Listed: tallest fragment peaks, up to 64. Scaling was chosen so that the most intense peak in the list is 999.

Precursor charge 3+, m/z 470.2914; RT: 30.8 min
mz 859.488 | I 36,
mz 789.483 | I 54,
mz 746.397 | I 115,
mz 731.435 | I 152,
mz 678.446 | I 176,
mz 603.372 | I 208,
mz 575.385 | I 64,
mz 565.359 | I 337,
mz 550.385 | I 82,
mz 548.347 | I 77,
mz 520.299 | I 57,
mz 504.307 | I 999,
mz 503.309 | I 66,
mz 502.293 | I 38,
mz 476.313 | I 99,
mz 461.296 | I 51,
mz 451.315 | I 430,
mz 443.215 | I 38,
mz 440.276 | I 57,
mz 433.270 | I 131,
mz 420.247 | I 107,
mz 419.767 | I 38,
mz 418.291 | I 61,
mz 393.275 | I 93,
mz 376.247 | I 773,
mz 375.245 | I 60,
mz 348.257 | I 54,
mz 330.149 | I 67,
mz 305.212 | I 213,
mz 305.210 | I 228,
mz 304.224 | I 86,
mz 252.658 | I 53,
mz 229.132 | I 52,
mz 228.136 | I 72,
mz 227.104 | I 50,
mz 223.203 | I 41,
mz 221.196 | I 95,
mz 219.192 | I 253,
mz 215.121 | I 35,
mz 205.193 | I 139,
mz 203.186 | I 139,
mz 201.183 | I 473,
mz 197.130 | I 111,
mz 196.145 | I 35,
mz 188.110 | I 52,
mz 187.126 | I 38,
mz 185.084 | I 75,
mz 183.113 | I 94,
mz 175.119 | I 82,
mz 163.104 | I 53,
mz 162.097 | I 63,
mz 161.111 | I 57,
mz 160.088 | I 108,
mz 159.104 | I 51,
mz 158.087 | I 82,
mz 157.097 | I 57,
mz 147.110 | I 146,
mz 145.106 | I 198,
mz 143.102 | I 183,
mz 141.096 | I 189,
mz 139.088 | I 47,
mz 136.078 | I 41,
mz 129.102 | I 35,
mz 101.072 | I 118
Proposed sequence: (itraq8)-AQVQLNK(itraq8) (prob. 0.90)
Mods: an iTRAQ 8-plex tag on the N-terminus and an iTRAQ 8-plex tag on K7
Molecular formula: C48[13C]14H109N17[15N]2O17
Monoisotopic mass: 1407.8659 Da
Precursor error: -9.6 ppm
Residues whose order the peaks leave open: none
What each peak is:
101.07 → immonium Q
305.21 → intact tag
348.26 → a1
376.25 → b1
451.32 → y1
476.31 → a2
504.31 → b2
565.36 → y2
575.39 → a3
603.37 → b3
678.45 → y3
731.44 → b4
789.48 → y4-17

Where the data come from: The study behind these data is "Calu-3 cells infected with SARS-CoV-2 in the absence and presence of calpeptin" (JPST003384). Sample: Homo sapiens. Proteins were proteolysed with trypsin. MS instrument: TripleTOF 5600.